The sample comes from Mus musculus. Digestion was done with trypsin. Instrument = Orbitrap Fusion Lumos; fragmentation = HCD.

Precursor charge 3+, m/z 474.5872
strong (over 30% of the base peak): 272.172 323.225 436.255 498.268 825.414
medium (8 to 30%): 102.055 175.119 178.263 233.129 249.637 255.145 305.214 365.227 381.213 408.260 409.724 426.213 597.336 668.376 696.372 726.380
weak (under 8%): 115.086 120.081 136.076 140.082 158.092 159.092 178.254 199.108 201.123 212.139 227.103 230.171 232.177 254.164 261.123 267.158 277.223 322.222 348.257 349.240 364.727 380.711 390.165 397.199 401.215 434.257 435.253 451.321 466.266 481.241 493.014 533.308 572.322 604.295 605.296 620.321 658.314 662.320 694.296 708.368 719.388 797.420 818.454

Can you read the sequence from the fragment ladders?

Precursor m/z 474.5872 at 3+ works out to 1420.740 Da neutral mass.

y series from the C-terminal end, starting value H2O + H+ (19.018):
y1 175.119: +156.101 = R
y2 272.172: +97.053 = P
y3 401.215: +129.043 = E
y4 498.268: +97.053 = P
y5 597.336: +99.068 = V
y6 726.380: +129.044 = E
Whole peptide (MH+) minus the last y ion: 695.37 = a gap, left open

The b ions, taken from the N-terminus, build up from a proton (1.007):
b1 436.255: +435.248 = M with the terminal +304.21
b2 533.308: +97.053 = P
b3 696.372: +163.064 = Y
b4 825.414: +129.042 = E

The peptide in the match is [+304.2071]-MPYEVPEPR, at 1420.735 Da by calculation.

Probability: 99%
Annotation: 102.06 imm. E, 136.08 imm. Y, 158.09 y1-17, 175.12 y1, 199.11 int. PE-28, 227.10 int. PE, 233.13 int. PY-28, 249.64 y4^2, 255.15 y2-17, 261.12 int. PY, 272.17 y2, 305.21 whole tag, 390.17 int. PYE, 401.22 y3, 408.26 a1, 436.26 b1, 481.24 y4-17, 498.27 y4, 533.31 b2, 597.34 y5, 668.38 a3, 696.37 b3, 708.37 y6-18, 726.38 y6, 797.42 a4, 825.41 b4